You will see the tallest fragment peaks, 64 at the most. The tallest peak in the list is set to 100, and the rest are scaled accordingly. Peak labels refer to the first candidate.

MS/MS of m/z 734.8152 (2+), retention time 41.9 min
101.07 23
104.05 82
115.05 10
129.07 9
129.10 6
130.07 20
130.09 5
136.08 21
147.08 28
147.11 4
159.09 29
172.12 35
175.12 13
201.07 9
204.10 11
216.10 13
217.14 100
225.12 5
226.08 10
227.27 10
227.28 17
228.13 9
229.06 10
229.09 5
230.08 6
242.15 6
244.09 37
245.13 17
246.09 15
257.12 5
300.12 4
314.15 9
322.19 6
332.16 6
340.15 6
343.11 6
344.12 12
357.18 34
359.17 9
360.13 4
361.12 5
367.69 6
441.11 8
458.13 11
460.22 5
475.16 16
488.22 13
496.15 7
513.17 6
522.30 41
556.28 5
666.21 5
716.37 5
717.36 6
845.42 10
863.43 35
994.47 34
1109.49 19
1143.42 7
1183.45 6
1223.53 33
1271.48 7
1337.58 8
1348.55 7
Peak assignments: y1 +R at 175.12 | y2 +F at 322.19 | y4 +SI at 522.30 | y6^2 +PD at 367.69 | y7 +E at 863.43 | y8 +M at 994.47 | y9 +D at 1109.49 | y10 +N at 1223.53 | y11 +N at 1337.58 | b2 +MN at 246.09 | b3 +N at 360.13 | b4 +D at 475.16 | y6-18 at 716.37 | y6-17 at 717.36 | y7-18 at 845.42 | b2-17 at 229.06 | b3-17 at 343.11 | b4-17 at 458.13 | internal PDS at 300.12 | internal NND at 344.12 | internal NDM at 361.12 | M immonium at 104.05
Peptide: MNNDMEPDSIFR
Probability: 99%
PTMs: none | Formula: C60H93N17O22S2 | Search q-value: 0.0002

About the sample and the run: The protein sample was treated with trypsin for digestion. Fragmentation mode: HCD.